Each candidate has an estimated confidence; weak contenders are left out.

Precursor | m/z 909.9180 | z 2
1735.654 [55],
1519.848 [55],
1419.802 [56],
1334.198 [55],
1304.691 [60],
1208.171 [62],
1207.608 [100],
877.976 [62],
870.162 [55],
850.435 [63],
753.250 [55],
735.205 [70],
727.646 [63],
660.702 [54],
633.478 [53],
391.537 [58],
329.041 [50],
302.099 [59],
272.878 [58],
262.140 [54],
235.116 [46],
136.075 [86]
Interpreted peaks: y2 +DK = 262.14, y7 = 850.44, y10 +TQQ = 1207.61, b3 +EGD = 302.10, Imm-Y = 136.08
Peptide: EGDYFTQQGEFRVDK (prob. 90%)
Molecular formula: C80H115N21O28; Calculated mass: 1817.8220 Da; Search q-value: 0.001; Protein: Dolichyl-diphosphooligosaccharide--protein glycosyltransferase subunit STT3B (Stt3b, Q3TDQ1); Protein's organism: Mus musculus

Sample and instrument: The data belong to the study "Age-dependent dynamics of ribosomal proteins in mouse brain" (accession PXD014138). The sample originates from Mus musculus. Sample details: strain: CD-1 IGS. Digestion enzyme: trypsin. The instrument was Orbitrap Fusion.